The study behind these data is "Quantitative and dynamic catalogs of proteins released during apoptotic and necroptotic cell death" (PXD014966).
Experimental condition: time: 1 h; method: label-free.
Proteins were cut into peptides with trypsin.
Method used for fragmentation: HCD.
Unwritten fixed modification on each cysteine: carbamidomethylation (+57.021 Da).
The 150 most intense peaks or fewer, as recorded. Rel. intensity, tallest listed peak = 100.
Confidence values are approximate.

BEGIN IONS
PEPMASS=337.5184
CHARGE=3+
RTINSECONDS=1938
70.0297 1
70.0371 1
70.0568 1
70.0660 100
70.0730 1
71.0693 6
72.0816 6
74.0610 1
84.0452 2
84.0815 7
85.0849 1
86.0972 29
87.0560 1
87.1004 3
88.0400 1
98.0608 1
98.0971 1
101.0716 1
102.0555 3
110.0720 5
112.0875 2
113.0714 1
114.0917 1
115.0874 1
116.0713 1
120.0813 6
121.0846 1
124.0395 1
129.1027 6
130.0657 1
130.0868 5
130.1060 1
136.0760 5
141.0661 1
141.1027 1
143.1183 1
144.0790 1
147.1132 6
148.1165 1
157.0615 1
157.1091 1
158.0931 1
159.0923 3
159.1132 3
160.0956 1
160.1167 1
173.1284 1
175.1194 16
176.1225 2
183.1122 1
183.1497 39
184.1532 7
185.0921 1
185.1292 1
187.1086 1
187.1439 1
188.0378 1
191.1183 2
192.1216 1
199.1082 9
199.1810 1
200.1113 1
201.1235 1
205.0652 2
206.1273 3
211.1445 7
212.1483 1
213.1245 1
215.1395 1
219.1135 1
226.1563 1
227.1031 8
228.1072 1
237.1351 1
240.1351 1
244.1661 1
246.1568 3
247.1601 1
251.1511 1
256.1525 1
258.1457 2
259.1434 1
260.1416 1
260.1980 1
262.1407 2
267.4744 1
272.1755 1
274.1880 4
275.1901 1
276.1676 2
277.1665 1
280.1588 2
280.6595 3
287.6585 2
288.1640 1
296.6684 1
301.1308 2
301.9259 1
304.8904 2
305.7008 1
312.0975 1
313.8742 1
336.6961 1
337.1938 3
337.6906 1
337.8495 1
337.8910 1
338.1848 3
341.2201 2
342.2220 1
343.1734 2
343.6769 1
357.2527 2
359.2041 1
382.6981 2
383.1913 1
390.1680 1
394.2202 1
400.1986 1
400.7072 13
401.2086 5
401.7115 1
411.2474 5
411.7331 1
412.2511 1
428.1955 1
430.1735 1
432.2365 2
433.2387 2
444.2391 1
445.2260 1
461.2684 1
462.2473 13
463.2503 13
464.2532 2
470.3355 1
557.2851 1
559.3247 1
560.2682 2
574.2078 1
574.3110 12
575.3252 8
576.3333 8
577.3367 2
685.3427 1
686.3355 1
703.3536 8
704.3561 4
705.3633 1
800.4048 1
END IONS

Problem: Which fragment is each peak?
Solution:
mz,ion
175.12,y1 +R
274.19,y2 +V
411.25,y3 +H
206.13,y3^2
574.31,y4 +Y
287.66,y4^2
703.35,y5 +E
800.40,y6 +P
400.71,y6^2
267.47,y6^3
211.14,b2 +PL
157.11,y1-H2O
158.09,y1-NH3
394.22,y3-NH3
557.29,y4-NH3
685.34,y5-H2O
343.17,y5-H2O^2
183.15,a2
199.11,int PE-CO
227.10,int PE
237.14,int HV
301.13,int YH
390.17,int PEY
400.20,int YHV
430.17,int EYH
70.07,Imm-P
72.08,Imm-V
84.05,Imm-E-H2O
86.10,Imm-L/I
102.06,Imm-E
110.07,Imm-H
112.09,Imm-R-NH3
136.08,Imm-Y
71.07,Imm-P+i
87.10,Imm-L/I+i
176.12,y1+i
184.15,a2+i
200.11,int PE-CO+i
212.15,b2+i
228.11,int PE+i
275.19,y2+i
343.68,y5-H2O^2+i
401.21,y6^2+i
401.71,y6^2+2i
412.25,y3+i
704.36,y5+i
705.36,y5+2i

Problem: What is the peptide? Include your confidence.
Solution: PLPEYHVR (99%)